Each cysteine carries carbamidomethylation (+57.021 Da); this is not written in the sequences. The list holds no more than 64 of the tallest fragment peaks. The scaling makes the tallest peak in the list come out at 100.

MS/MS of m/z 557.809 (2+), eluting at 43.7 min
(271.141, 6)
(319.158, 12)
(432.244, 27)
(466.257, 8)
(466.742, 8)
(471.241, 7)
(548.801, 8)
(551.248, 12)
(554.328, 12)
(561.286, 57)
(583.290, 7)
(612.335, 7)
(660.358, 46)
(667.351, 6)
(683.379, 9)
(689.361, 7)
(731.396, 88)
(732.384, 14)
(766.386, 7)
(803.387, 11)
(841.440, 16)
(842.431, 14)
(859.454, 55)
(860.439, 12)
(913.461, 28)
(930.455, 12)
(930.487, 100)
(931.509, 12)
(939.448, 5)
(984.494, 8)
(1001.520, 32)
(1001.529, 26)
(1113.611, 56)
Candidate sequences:
* IAAQAVELN[Deamidated]GK 0.95
PTMs: deamidation on N9
Calculated monoisotopic mass: 1113.6030 Da
Intensity explained: 70%
Cleavages seen: 8 of 10
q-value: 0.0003
Precursor neutral mass: 1113.603 Da
Peak labels:
319.158	y3 +N[Deamidated]GK
432.244	y4 +L
561.286	y5 +E
660.358	y6 +V
731.396	y7 +A
859.454	y8 +Q
930.487	y9 +A
1001.529	y10 +A
554.328	b6
683.379	b7 +E
841.440	y8-H2O
842.431	y8-NH3
913.461	y9-NH3
984.494	y10-NH3
548.801	parent-H2O²⁺
271.141	int AAQ

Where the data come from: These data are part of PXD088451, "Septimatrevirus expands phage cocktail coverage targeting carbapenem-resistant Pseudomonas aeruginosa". Digestion enzyme: trypsin. Data were collected on timsTOF HT.